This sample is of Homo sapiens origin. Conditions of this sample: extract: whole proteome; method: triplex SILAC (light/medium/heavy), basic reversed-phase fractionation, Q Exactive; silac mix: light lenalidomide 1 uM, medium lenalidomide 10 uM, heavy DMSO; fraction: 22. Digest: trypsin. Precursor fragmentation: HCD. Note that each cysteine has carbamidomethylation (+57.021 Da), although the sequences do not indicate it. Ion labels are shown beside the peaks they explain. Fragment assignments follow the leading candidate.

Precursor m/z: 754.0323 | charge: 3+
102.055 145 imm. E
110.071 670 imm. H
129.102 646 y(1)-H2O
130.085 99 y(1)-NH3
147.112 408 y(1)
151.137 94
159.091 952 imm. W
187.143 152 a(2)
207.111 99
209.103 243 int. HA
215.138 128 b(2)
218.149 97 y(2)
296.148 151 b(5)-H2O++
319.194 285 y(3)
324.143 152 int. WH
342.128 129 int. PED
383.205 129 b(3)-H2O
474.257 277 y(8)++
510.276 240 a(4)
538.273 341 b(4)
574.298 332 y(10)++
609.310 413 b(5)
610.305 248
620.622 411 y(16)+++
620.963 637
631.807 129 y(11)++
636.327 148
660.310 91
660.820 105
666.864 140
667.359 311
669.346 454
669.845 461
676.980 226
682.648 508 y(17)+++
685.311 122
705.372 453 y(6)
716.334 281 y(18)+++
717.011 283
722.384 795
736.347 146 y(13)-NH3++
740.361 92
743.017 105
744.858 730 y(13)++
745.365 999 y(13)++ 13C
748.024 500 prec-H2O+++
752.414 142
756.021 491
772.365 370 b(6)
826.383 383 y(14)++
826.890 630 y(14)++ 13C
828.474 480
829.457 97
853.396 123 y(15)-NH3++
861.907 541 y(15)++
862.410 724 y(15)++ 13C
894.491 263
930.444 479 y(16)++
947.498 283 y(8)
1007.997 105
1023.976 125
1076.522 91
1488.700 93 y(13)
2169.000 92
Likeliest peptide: LTWHAYPEDAENKEKETAK, 99%
Modified residues: none
Formula: C100H150N26O34
Precursor error: -2.5 ppm
Intensity explained: 69%
Organism: Homo sapiens
Precursor neutral mass: 2259.075 Da
Stretches of unproven order: P7-E8, A10-E11, N12-K13, E14-E16